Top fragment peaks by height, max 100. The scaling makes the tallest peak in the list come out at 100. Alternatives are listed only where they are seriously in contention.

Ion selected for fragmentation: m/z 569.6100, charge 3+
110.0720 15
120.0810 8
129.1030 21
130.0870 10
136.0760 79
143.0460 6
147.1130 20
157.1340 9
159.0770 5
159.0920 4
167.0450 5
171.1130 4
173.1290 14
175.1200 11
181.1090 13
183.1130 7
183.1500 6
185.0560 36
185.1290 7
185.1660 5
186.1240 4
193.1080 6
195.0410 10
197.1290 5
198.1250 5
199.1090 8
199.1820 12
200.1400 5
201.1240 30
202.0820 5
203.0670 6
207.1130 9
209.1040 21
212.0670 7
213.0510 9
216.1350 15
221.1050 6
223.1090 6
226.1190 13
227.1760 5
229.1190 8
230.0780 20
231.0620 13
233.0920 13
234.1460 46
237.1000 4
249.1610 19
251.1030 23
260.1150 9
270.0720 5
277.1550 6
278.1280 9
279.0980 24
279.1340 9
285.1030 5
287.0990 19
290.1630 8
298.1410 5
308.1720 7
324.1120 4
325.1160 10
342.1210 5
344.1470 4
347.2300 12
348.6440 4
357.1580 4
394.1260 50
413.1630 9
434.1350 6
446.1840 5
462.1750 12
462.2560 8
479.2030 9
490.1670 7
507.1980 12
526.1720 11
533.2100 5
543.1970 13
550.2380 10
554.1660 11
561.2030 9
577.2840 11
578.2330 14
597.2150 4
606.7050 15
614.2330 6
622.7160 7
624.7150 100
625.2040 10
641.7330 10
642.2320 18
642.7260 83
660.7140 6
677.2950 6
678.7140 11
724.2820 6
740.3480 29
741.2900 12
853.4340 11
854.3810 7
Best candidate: DNGM(ox)HAVIIYDDLSK
ID confidence: 0.98
Mods: oxidation on M4; Elemental formula: C73H115N19O26S; Error: +5.9 ppm; Matched intensity: 38%; Bonds covered: 11 of 14; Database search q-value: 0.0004; Observed mass: 1705.808 Da
Annotation:
- y1, 147.11
- y2, 234.15
- y3, 347.23
- y4, 462.26
- y5, 577.28
- y6, 740.35
- y7, 853.43
- b2, 230.08
- b3, 287.10
- b4, 434.14
- b6, 642.23
- b8, 854.38
- y1-H2O, 129.10
- y1-NH3, 130.09
- y2-H2O, 216.14
- b2-H2O, 212.07
- b2-NH3, 213.05
- b3-NH3, 270.07
- b5-CH4SO, 507.20
- b5-NH3, 554.17
- b6-CH4SO, 578.23
- b6-NH3, 625.20
- a2, 202.08
- a6, 614.23
- int. HAV, 308.17
- int. GM(ox)H, 342.12
- int. DDL, 344.15
- int. YDD, 394.13
- int. GM(ox)HA, 413.16
- imm H, 110.07
- imm Y, 136.08

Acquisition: Source organism: Mytilus galloprovincialis. Recorded for this sample: material: digestive gland. Protein digestion was performed with trypsin. The instrument in this experiment was LTQ Orbitrap Velos.